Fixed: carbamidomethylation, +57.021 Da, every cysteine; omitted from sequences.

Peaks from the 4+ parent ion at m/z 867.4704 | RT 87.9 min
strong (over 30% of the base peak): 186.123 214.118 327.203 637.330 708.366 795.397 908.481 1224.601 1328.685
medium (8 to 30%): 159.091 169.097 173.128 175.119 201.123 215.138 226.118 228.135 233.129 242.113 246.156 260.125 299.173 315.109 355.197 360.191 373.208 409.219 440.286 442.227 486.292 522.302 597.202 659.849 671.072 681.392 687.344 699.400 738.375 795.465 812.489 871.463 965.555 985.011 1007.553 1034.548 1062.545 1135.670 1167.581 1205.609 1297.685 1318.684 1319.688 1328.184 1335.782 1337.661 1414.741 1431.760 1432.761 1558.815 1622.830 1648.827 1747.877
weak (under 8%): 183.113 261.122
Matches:
#1 NVLITSALPYVNNVPHLGNIIGCVLSADIYAR (prob. 99%)
Modified residues: only the fixed ones
Molecular formula: C156H252N42O45S
Calculated mass: 3465.8442 Da
Explained intensity: 68%
Bonds covered: 18 of 31
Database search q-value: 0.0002
Observed mass: 3465.852 Da
Residues the ladder does not order: N1-V2, T5-A7, P9-N13, P15-I21
Interpreted peaks:
- y7, 795.397
- y8, 908.481
- b3, 327.203
- y11, 1224.601
- a2, 186.123
- b2, 214.118
- y6, 708.366
- y5, 637.330
- b4, 440.286
- y4, 522.302
- b7-H2O, 681.392
- b7, 699.400
- y3, 409.219
- y9, 1007.553
- internal PYVNNV, 687.344
- y13-H2O, 1432.761
- y10, 1167.581
- internal TSA, 260.125
- internal NI, 228.135
- y1, 175.119
- y2, 246.156
- internal TSA-H2O, 242.113
- y18++, 985.011
- y19++, 1034.548
- y24++, 1328.184
- internal LS, 201.123
- internal ITSA, 373.208
- internal PYV, 360.191
- b8-NH3, 795.465
- b8, 812.489
- internal LS-CO, 173.128
- internal IT, 215.138
- internal PY-CO, 233.129
- internal PY, 261.122
- internal LS-H2O, 183.113

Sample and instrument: This one is from Drosophila melanogaster. Recorded for this sample: material: ovary; extract: streptavidin-enriched biotinylated peptides. Peptides were produced with trypsin as the protease. Precursors were fragmented using HCD; instrument: Orbitrap Eclipse.